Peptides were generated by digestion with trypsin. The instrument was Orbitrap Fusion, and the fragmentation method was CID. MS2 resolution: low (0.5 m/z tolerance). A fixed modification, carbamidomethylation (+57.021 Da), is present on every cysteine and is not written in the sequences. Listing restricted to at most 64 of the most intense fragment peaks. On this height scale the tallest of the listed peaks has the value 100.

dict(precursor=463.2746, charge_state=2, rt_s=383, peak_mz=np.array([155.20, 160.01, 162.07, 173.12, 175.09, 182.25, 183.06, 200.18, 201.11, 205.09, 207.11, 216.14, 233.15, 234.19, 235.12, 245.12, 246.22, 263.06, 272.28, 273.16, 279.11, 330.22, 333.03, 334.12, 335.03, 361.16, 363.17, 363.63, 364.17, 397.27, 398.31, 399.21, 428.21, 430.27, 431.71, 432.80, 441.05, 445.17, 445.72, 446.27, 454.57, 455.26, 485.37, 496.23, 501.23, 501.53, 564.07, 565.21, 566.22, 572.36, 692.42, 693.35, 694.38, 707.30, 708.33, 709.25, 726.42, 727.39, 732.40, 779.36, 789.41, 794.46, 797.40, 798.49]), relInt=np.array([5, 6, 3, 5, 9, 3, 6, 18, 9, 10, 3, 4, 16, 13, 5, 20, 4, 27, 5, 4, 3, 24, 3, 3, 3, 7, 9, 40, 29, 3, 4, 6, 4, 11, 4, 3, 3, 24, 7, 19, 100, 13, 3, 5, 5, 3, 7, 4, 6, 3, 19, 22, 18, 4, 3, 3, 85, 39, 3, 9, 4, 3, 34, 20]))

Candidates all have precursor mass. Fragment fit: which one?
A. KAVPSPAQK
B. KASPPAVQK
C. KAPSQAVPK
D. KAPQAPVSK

D
The b and y ions that match come to 6 for A, 7 for B, 6 for C and 12 for D.

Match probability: 0.99
Peak identities:
m/z 183.06: b2-NH3
m/z 200.18: b2
m/z 234.19: y2
m/z 279.11: b3-H2O
m/z 363.63: y7(2+)
m/z 397.27: a4
m/z 399.21: y8(2+)
m/z 430.27: y4
m/z 454.57: precursor-H2O(2+)
m/z 496.23: b5
m/z 501.23: y5
m/z 692.42: b7
m/z 726.42: y7
m/z 727.39: y7 13C
m/z 779.36: b8
m/z 797.40: y8
m/z 798.49: y8 13C